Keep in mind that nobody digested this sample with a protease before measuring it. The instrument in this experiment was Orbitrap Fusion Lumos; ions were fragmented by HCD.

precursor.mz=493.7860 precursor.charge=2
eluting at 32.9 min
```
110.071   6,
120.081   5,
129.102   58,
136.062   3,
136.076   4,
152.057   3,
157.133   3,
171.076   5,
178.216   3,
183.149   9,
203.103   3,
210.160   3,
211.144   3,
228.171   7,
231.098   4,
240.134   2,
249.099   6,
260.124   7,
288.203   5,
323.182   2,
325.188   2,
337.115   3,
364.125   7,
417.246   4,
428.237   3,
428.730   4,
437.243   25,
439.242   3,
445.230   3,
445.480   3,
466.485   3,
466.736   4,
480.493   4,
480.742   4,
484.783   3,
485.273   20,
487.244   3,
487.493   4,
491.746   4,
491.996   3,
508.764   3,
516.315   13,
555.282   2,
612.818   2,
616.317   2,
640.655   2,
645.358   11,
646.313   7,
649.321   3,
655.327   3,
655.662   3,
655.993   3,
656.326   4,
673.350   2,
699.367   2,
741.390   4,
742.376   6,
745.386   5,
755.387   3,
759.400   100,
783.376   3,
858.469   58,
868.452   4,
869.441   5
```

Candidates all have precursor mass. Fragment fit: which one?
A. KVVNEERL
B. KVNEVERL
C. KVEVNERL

Answer: B

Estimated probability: 99%
Fragment ions: 288.203 is y2 +RL; 417.246 is y3 +E; 516.315 is y4 +V; 645.358 is y5 +E; 323.182 is y5²⁺; 759.400 is y6 +N; 858.469 is y7 +V; 228.171 is b2 +KV; 699.367 is b6; 428.237 is b7²⁺ +R; 741.390 is y6-H2O; 742.376 is y6-NH3; 210.160 is b2-H2O; 211.144 is b2-NH3; 325.188 is b3-NH3; 484.783 is precursor-H2O²⁺; 485.273 is precursor-NH3²⁺